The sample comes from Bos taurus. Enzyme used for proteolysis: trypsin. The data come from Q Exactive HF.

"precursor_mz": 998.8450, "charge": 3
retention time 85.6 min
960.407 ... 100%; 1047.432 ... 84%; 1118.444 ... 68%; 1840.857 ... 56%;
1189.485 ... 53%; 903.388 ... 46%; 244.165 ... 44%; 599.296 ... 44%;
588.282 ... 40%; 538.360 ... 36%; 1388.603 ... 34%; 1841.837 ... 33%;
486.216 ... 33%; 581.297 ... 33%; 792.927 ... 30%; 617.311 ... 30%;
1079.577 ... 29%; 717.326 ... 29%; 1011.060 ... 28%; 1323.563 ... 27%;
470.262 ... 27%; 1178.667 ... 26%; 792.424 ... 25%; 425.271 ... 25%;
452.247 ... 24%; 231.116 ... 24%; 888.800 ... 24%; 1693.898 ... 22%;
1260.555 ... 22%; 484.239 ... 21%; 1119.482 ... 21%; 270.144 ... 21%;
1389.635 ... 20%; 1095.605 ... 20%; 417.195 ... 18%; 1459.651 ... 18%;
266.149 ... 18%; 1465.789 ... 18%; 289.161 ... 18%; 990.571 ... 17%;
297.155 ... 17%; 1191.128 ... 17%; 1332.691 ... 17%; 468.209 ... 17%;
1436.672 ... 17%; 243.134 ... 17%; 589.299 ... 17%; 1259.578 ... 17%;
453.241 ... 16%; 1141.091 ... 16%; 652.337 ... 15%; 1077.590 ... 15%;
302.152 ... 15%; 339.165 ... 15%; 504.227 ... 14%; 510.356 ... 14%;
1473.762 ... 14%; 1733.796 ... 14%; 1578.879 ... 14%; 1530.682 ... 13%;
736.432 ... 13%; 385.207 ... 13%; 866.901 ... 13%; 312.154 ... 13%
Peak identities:
y3: 289.161
y8: 588.282
y9: 717.326
y11: 903.388
y12: 960.407
y13: 1047.432
y16: 1260.555
y18: 1388.603
y19: 1459.651
y20: 1530.682
y24: 1840.857
b4: 417.195
b5: 504.227
b6: 617.311
b3-H2O: 270.144
b5-H2O: 486.216
b6-H2O: 599.296
internal-IPLT: 425.271
internal-PAAAAA: 453.241
internal-PLTLL: 538.360
Peptide matches:
1. SSLESIPLTLLPAAAAAGAAAASGGEEGGGGAGGR - 90%
Formula: C125H208N38O47
Theoretical neutral mass: 2993.5054 Da
Precursor mass error: +2.6 ppm
Share of listed intensity explained: 42%
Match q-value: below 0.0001
Protein match: Exocyst complex component 8 (EXOC8, A4IF89)
Protein's organism: Bos taurus
Neutral mass: 2993.513 Da